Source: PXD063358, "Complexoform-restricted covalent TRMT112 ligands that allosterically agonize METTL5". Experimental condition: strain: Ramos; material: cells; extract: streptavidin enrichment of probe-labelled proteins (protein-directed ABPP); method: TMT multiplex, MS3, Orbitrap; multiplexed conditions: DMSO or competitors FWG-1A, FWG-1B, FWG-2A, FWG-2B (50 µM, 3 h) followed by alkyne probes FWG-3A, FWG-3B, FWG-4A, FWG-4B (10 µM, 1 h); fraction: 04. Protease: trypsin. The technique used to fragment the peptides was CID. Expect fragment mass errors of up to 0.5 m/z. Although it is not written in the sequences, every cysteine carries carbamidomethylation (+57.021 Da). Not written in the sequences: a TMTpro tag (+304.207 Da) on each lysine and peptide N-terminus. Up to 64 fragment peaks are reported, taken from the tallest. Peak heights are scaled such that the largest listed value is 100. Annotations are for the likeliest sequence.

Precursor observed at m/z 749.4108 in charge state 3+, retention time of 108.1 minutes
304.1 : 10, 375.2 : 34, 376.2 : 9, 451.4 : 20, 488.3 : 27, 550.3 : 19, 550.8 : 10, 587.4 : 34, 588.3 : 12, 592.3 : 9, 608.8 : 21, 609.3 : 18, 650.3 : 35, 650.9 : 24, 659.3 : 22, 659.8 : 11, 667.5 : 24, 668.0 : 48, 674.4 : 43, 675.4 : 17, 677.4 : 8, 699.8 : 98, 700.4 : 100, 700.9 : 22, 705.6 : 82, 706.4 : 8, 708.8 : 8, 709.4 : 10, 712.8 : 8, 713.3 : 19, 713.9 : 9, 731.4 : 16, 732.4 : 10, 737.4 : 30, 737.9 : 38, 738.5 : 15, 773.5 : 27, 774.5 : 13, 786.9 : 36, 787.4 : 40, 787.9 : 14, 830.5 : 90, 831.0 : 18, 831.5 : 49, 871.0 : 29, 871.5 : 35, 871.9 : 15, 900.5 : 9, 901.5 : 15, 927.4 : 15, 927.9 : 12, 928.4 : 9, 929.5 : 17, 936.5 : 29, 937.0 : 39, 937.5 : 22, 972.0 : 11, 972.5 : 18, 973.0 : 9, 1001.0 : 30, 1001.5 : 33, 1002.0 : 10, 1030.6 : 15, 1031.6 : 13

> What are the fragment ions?
m/z 304.1: y2
m/z 375.2: y3
m/z 488.3: y4
m/z 587.4: y5
m/z 674.4: y6
m/z 773.5: y7
m/z 830.5: y8
m/z 929.5: y9
m/z 1030.6: y10
m/z 900.5: y17²⁺
m/z 901.5: b6
m/z 608.8: b9²⁺
m/z 659.3: b10²⁺
m/z 709.4: b11²⁺
m/z 737.4: b12²⁺
m/z 787.4: b13²⁺
m/z 937.0: b16²⁺
m/z 972.0: b17²⁺
m/z 650.3: b10-H2O²⁺
m/z 871.0: b15-H2O²⁺
m/z 677.4: a4
m/z 588.3: y5 13C
m/z 675.4: y6 13C
m/z 774.5: y7 13C

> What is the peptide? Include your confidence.
AAEEPVSEVTVGVSVLAER (prob. 0.99)

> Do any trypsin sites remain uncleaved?
There are none.

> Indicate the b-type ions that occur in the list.
b6, b9, b10, b11, b12, b13, b16 and b17.

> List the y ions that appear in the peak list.
y2, y3, y4, y5, y6, y7, y8, y9, y10 and y17.